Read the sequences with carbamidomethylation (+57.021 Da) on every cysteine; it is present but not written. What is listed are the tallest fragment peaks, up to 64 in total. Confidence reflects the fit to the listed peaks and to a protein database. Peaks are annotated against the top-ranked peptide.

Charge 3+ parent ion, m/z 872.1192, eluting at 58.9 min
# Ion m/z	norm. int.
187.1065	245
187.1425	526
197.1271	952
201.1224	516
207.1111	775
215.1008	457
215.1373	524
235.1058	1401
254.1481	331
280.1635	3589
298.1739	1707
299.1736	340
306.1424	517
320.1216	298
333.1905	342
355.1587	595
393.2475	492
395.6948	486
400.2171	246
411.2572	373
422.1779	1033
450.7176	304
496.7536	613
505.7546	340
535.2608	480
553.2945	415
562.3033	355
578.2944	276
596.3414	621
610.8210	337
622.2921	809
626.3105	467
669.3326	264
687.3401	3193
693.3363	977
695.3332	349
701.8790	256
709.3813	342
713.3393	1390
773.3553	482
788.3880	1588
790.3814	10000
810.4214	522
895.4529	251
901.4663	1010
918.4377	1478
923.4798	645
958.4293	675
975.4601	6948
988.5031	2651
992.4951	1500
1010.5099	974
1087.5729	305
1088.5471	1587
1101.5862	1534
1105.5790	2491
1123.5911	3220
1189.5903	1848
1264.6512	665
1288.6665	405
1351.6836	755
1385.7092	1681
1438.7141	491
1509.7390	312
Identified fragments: 187.1065 (internal DV-CO); 187.1425 (internal TL-CO); 197.1271 (internal PV); 201.1224 (internal LS); 215.1008 (internal DV); 215.1373 (internal TL); 280.1635 (internal SPL-H2O); 298.1739 (internal SPL); 395.6948 (y7(2+)); 400.2171 (internal TLGQ); 411.2572 (internal PLSL); 422.1779 (y3); 450.7176 (y8-H2O(2+)); 535.2608 (y4); 622.2921 (y5); 693.3363 (y6); 773.3553 (y7-NH3); 790.3814 (y7); 918.4377 (y8); 958.4293 (y9-NH3); 975.4601 (y9); 1088.5471 (y10); 1189.5903 (y11); 1288.6665 (y12); 1385.7092 (y13)
Top hit: GDVVMTQSPLSLPVTLGQPASISCR selected as M+1
How sure: probable, 90%
Modifications: only the fixed ones
Molecular formula: C111H189N31O37S2
Intensity explained: 54%
Bonds covered: 11 of 24
Observed mass: 2613.336 Da (M+1 peak)

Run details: Species of origin: Homo sapiens. Recorded for this sample: material: urine; method: MStern blot, Q Exactive, 75 min gradient, DDA. Method used for fragmentation: HCD.